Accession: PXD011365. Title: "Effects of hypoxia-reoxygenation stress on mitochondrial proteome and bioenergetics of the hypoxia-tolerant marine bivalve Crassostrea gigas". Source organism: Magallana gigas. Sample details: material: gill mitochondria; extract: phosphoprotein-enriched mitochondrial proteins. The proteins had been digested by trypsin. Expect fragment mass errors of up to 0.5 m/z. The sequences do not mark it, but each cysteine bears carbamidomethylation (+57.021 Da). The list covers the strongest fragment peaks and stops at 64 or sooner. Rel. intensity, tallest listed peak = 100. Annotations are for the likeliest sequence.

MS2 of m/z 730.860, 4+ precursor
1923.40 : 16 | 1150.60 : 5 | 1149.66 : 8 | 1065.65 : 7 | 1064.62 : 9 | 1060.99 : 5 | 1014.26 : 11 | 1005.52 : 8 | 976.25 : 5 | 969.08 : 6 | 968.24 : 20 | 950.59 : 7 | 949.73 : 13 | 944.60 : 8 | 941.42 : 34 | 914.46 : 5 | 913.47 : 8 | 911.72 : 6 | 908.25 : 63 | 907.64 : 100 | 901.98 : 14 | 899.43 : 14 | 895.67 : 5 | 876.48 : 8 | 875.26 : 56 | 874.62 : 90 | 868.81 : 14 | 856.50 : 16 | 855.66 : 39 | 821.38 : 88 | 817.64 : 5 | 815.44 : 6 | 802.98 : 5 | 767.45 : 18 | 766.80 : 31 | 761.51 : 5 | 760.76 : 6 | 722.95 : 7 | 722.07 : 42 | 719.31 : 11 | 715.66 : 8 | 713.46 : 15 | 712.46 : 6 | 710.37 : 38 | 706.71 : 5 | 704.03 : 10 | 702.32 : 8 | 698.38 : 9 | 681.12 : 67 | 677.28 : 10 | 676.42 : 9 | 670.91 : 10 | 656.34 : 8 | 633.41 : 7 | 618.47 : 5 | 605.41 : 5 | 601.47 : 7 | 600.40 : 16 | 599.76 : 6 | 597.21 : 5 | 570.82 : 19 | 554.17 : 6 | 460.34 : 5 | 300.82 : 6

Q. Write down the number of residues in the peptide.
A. Its length is 26 residues.

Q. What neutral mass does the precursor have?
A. Neutral mass = 4 × (m/z − 1.00728) = 2919.411 Da.

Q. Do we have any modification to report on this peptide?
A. No modifications to list.

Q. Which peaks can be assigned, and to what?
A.
- y5, 600.40
- y5++, 300.82
- y6 +D, 715.66
- y8 +PT, 913.47
- y12++, 706.71
- y15++ +PVT, 855.66
- y15+++, 570.82
- y16++ +S, 899.43
- y16+++, 599.76
- y17++ +T, 949.73
- y17+++, 633.41
- y18++ +E, 1014.26
- y18+++, 676.42
- y19++ +T, 1064.62
- y19+++, 710.37
- y21++ +GL, 1149.66
- y21+++, 766.80
- y22+++ +Y, 821.38
- y23+++ +C, 874.62
- y24+++ +V, 907.64
- y25+++ +T, 941.42
- b4, 460.34
- y6-NH3, 698.38
- b5-H2O, 605.41
- y19-H2O+++ or b13++, 704.03
- y5 13C, 601.47
- y8 13C, 914.46

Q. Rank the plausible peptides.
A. VTVCYGLTETSPVTHQSFPTDPAEKR
Chance of being right: 99%
Other contenders: none found

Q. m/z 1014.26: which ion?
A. Ion: y18++. m/z: 1014.26. Corresponds to the last 18 residues (ETSPVTHQSFPTDPAEKR), charge 2+.

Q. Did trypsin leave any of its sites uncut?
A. 1, on the C-terminal side of K25.

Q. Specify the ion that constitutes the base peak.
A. Ion: y24+++. m/z: 907.64. Corresponds to the last 24 residues (VCYGLTETSPVTHQSFPTDPAEKR), charge 3+.

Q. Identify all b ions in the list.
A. b4.